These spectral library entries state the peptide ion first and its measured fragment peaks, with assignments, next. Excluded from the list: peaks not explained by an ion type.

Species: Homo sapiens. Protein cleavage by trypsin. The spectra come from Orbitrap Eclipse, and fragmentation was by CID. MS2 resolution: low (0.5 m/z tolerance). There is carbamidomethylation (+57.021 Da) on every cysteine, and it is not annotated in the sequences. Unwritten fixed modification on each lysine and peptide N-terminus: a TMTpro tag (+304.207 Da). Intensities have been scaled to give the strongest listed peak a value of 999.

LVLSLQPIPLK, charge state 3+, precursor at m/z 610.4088
331.31 : 358 = y3²⁺, 406.89 : 147 = b5-H2O²⁺, 415.77 : 78 = b5²⁺, 436.34 : 349 = y5²⁺, 451.34 : 108 = y1
452.18 : 23 = y1 iso1, 479.87 : 99 = b6²⁺, 528.26 : 125 = b7²⁺, 564.35 : 39 = y2, 584.99 : 999 = b8²⁺
630.50 : 29 = b3, 661.50 : 885 = y3, 662.49 : 171 = y3 iso1, 690.08 : 38 = b10²⁺, 699.54 : 35 = b4-H2O
717.56 : 44 = b4, 830.59 : 56 = b5, 871.64 : 180 = y5, 872.64 : 39 = y5 iso1, 958.66 : 358 = b6
959.63 : 96 = b6 iso1, 1168.81 : 128 = b8, 1169.81 : 52 = b8 iso1
Match probability: 99%

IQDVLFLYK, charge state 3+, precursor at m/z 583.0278
437.38 : 164 = b5²⁺, 451.29 : 356 = y1, 452.30 : 71 = y1 iso1, 510.85 : 696 = b6²⁺, 567.48 : 999 = b7²⁺
614.41 : 601 = y2, 615.36 : 111 = y2 iso1, 648.75 : 335 = b8²⁺, 727.43 : 96 = y3, 728.50 : 27 = y3 iso1
760.46 : 27 = b4, 873.58 : 82 = b5, 1020.54 : 38 = b6
Match probability: 99%